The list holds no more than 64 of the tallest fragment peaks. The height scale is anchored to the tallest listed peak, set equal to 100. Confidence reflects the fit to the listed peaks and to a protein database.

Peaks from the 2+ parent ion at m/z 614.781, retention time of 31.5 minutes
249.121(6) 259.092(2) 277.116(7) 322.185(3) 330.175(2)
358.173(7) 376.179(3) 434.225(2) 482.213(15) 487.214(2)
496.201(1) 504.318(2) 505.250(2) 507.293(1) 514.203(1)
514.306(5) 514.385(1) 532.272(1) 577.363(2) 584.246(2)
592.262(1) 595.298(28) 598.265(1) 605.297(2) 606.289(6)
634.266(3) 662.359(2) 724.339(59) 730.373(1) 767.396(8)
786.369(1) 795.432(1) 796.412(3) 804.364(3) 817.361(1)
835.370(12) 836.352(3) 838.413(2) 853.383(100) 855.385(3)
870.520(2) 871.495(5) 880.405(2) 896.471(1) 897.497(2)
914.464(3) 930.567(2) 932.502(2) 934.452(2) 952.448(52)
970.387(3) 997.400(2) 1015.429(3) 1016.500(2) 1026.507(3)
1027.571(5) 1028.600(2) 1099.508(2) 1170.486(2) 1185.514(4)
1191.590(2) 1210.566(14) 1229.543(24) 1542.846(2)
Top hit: EFVEELC[+57.0215]FR
Assignment confidence: confident
Also possible: -
Modified residues: carbamidomethylation on C7
Chemical formula: C55H81N13O17S
Share of listed intensity explained: 67%
Bonds covered: 7 of 8
From protein: Argininosuccinate synthase (PDIGIT_LOCUS4742, A0A9W4U9A5)
Organism: Periconia digitata
Measured neutral mass: 1227.547 Da
Ion assignments:
853.383  y6
724.339  y5
952.448  y7
595.298  y4
482.213  y3
835.370  y6-H2O
277.116  b2
358.173  b3-H2O
249.121  a2
322.185  y2
836.352  y6-NH3
634.266  b5
1099.508  y8
487.214  b4-H2O
259.092  internal-EE

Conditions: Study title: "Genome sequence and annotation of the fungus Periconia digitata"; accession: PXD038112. The sample material stems from Periconia digitata. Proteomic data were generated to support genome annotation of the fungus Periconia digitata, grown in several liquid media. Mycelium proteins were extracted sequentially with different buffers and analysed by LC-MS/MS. Digestion was done with trypsin. Measured on timsTOF Pro.